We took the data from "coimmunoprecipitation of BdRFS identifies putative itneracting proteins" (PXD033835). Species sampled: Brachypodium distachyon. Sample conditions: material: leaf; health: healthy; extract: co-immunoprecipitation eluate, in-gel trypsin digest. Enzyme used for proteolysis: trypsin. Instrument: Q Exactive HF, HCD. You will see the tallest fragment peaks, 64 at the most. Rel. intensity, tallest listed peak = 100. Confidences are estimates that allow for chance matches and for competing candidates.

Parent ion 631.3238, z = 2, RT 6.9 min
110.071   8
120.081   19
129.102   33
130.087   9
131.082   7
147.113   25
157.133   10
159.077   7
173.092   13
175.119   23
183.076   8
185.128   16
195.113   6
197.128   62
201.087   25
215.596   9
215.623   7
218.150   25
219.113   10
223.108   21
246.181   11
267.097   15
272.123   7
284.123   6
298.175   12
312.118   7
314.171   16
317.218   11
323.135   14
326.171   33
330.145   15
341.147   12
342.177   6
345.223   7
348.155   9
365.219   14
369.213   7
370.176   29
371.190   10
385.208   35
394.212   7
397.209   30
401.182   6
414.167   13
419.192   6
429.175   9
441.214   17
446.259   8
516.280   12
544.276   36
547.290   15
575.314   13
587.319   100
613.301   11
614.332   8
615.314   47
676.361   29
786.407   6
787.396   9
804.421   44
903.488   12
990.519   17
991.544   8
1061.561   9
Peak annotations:
ion	m/z
y1 +R	175.119
y3 +VA	345.223
y5 +TE	575.314
y6 +T	676.361
y7 +Q	804.421
y8 +V	903.488
y9 +S	990.519
y10 +A	1061.561
b2 +EA	201.087
b3 +A	272.123
y7-H2O	786.407
y7-NH3	787.396
b2-H2O	183.076
b4-H2O	341.147
a2	173.092
Proposed peptides:
* EAASVQTTEVAR: 99%
Mods: none; Mass error: +1.6 ppm; Matched intensity: 21%; Cleavages seen: 8 of 11; Protein: Uncharacterized protein (LOC100832645, I1HQQ6); Protein positions: 210-221; Organism: Brachypodium distachyon; Stretches of unproven order: E1-A2, T8-E9, V10-A11